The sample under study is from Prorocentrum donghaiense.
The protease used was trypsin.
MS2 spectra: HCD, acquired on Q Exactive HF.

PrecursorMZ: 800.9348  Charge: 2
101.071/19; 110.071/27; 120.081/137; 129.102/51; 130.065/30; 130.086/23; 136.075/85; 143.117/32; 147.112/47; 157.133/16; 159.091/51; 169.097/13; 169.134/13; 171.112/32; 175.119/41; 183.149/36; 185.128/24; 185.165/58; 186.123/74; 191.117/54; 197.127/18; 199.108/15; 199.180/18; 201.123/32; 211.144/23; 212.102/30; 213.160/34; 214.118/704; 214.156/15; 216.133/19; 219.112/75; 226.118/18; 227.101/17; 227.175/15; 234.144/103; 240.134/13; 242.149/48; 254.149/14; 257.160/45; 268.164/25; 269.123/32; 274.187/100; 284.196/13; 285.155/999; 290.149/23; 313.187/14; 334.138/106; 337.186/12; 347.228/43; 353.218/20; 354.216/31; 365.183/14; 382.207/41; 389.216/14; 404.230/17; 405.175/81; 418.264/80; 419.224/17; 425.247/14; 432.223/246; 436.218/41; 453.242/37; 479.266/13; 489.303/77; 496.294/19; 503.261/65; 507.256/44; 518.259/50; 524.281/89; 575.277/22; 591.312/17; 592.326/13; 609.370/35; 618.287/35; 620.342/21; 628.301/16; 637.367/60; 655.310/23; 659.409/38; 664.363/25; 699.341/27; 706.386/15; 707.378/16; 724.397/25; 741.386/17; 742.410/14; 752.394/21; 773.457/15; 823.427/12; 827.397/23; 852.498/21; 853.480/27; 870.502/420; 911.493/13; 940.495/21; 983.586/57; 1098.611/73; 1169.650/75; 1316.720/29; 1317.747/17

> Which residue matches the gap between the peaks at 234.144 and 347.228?
The peaks are 113.084 apart, matching leucine or isoleucine (L/I) with residue mass 113.084.

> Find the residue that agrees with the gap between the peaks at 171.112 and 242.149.
They sit 71.037 apart, and that matches alanine (A) (residue mass 71.037).

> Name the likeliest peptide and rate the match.
GLAFNDIPNGLAAISK [confident, 99%]

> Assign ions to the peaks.
m/z 147.112: y1
m/z 234.144: y2
m/z 347.228: y3
m/z 418.264: y4
m/z 489.303: y5
m/z 659.409: y7
m/z 773.457: y8
m/z 870.502: y9
m/z 983.586: y10
m/z 1098.611: y11
m/z 171.112: b2
m/z 242.149: b3
m/z 389.216: b4
m/z 503.261: b5
m/z 618.287: b6
m/z 129.102: y1-H2O
m/z 130.086: y1-NH3
m/z 216.133: y2-H2O
m/z 852.498: y9-H2O
m/z 853.480: y9-NH3
m/z 143.117: a2
m/z 214.156: a3
m/z 269.123: int PNG
m/z 285.155: int NGL
m/z 313.187: int GLAA
m/z 382.207: int IPNG
m/z 453.242: int PNGLA
m/z 524.281: int PNGLAA
m/z 120.081: imm(F)

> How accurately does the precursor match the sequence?
The calculated m/z is 800.9383, so the error is -4.4 ppm.

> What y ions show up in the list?
y1, y2, y3, y4, y5, y7, y8, y9, y10 and y11.

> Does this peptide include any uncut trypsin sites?
None present.